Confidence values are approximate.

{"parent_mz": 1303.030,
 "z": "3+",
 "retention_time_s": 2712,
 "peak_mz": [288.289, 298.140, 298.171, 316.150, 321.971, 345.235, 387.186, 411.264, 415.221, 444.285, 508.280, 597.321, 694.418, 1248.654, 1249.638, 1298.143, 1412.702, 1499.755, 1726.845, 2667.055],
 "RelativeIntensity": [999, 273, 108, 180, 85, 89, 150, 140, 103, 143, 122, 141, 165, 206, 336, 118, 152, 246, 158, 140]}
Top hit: VSEVASLFQVDPISILLANAIDISYPDVENHILPSK, 60% or another sequence or form, 40%
Ion assignments: 444.285 y4 | 694.418 y6 | 1248.654 y11 | 1726.845 y15 | 316.150 b3 | 415.221 b4 | 298.140 b3-H2O | 387.186 internal SEVA

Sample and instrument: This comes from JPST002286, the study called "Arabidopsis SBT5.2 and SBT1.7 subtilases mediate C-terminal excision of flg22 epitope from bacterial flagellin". Cleavage enzyme: trypsin. Data were collected with HCD fragmentation on Q Exactive.